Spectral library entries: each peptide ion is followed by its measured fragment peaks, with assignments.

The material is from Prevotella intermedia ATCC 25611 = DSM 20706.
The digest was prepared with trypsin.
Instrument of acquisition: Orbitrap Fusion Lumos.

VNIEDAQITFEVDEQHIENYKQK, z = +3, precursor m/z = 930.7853
110.071   0.171 (immonium H)
120.080   0.138 (immonium F)
129.102   0.500 (y(1)-H2O)
130.086   0.105 (y(1)-NH3)
136.075   0.345 (immonium Y)
147.112   0.167 (y(1))
169.097   0.102
175.119   0.140
186.124   0.081 (a(2))
197.092   0.141 (b(2)-NH3)
197.128   0.094 (int IT-H2O)
200.139   0.150 (int NI-CO)
214.118   1.000 (b(2))
215.139   0.112 (int IT)
221.128   0.089 (int TF-CO)
226.118   0.076
228.134   0.122 (int NI)
234.144   0.086
243.134   0.093 (int IE)
249.123   0.109 (int TF)
257.160   0.102 (y(2)-H2O)
258.145   0.149 (y(2)-NH3)
275.172   0.115 (y(2))
315.130   0.292 (int DAQ)
327.203   0.151 (b(3))
357.176   0.086 (int NIE)
378.165   0.089 (int TFE)
403.266   0.102 (y(3))
426.162   0.103
809.419   0.138 (y(6))
900.517   0.108
922.501   0.110 (y(7))
954.461   0.141 (y(15)++)
1059.559   0.177 (y(8))
1168.065   0.087 (y(19)++)
1224.077   0.086 (y(20)-NH3++)
1316.664   0.082 (y(10))
1431.681   0.153 (y(11))
1659.793   0.093 (y(13))
1907.908   0.121 (y(15))
Confidence in the match: 0.90

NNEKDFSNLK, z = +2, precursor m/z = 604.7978
86.096   0.205 (immonium L/I)
87.055   0.146 (a(1))
110.071   0.122
129.102   1.000 (y(1)-H2O)
130.086   0.266 (y(1)-NH3)
136.075   0.292
147.112   0.559 (y(1))
164.981   0.116
175.119   0.196
184.071   0.121
212.066   0.136 (b(2)-NH3)
229.093   0.279 (b(2))
232.789   0.106
260.196   0.223 (y(2))
278.991   0.124
299.801   0.120
337.150   0.131
341.110   0.162 (b(3)-NH3)
358.135   0.212 (b(3))
374.238   0.124 (y(3))
403.411   0.117
461.272   0.222 (y(4))
484.327   0.119
539.262   0.148 (y(9)-NH3++)
539.657   0.117
548.287   0.118
553.263   0.139
564.692   0.117
571.828   0.330
591.288   0.135
596.286   0.439 (precursor-NH3++)
599.831   0.121
608.340   0.171 (y(5))
718.373   0.240
723.367   0.615 (y(6))
804.377   0.135
844.365   0.127
851.351   0.231
851.459   0.410 (y(7))
980.500   0.208 (y(8))
Confidence in the match: 0.99

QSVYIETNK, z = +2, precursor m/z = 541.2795
84.081   0.036 (immonium K-NH3)
86.097   0.090 (immonium L/I)
101.071   0.039 (a(1))
119.050   0.030
129.103   0.144 (y(1)-H2O)
130.087   0.034 (y(1)-NH3)
136.070   0.058
136.076   1.000 (immonium Y)
147.113   0.088 (y(1))
171.078   0.029
198.089   0.049 (b(2)-H2O)
216.099   0.039 (b(2))
226.120   0.045
244.131   0.025 (y(2)-NH3)
249.161   0.052
261.158   0.043 (y(2))
265.120   0.055
293.115   0.030
294.150   0.041
297.159   0.043 (b(3)-H2O)
362.206   0.076 (y(3))
374.138   0.031
436.225   0.055
460.223   0.029 (b(4)-H2O)
464.218   0.038
473.240   0.035 (y(4)-H2O)
484.189   0.026
491.250   0.108 (y(4))
532.277   0.093 (precursor-H2O++)
532.780   0.098 (precursor-H2O++ isotope)
555.227   0.030
596.258   0.059
604.335   0.096 (y(5))
626.265   0.037
702.352   0.028 (b(6)-H2O)
767.399   0.114 (y(6))
855.411   0.175
866.468   0.028 (y(7))
867.470   0.029 (y(7) isotope)
919.409   0.171
Confidence in the match: 0.99

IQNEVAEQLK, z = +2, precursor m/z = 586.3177
84.080   0.101 (immonium K-NH3)
86.096   0.691 (immonium L/I)
101.070   0.100 (immonium Q)
110.071   0.109
127.123   0.089
129.102   0.309 (y(1)-H2O)
131.117   0.314
136.075   0.141
147.112   0.172 (y(1))
155.117   0.151
175.118   0.233
187.144   0.116
201.123   0.181
225.123   0.177 (b(2)-NH3)
226.082   0.091 (int NE-H2O)
242.150   0.497 (b(2))
243.108   0.115 (int QN)
244.092   0.094 (int NE)
329.145   0.120 (int AEQ)
343.161   0.109 (int NEV)
351.698   0.134
355.124   0.119
388.255   0.146 (y(3))
454.194   0.096
517.298   0.166 (y(4))
520.771   0.301 (y(9)-H2O++)
579.960   0.445
580.295   0.354
580.629   0.151
588.335   0.617 (y(5))
672.838   0.108
686.332   0.118
687.403   0.300 (y(6))
707.855   0.425
800.894   0.256
801.396   0.287
816.445   0.177 (y(7))
913.464   0.135 (y(8)-NH3)
930.488   1.000 (y(8))
1041.521   0.271 (y(9)-NH3)
Confidence in the match: 0.99

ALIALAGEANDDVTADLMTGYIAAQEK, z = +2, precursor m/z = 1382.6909
157.133   0.134 (a(2))
185.128   0.381 (b(2))
253.191   0.157
256.165   0.348 (int ALA)
258.108   0.169 (int QE)
258.144   0.104 (y(2)-H2O)
276.155   0.093 (y(2))
298.212   0.825 (b(3))
324.228   0.120
327.202   0.276
329.145   0.107 (int AQE)
341.254   0.210 (a(4))
369.249   1.000 (b(4))
386.203   0.140 (y(3)-H2O)
387.187   0.186 (y(3)-NH3)
395.264   0.130
404.214   0.166 (y(3))
412.291   0.156
437.311   0.109
440.286   0.363
442.229   0.117
454.338   0.170 (a(5))
475.250   0.461 (y(4))
482.333   0.203 (b(5))
497.307   0.143
513.265   0.122
546.287   0.772 (y(5))
553.370   0.136 (b(6))
626.351   0.163
659.370   0.382 (y(6))
697.389   0.092
822.433   0.169 (y(7))
879.453   0.415 (y(8))
980.502   0.432 (y(9))
1111.542   0.288 (y(10))
1224.625   0.354 (y(11))
1339.651   0.233 (y(12))
1410.686   0.259 (y(13))
1511.733   0.303 (y(14))
1610.798   0.136 (y(15))
Confidence in the match: 0.99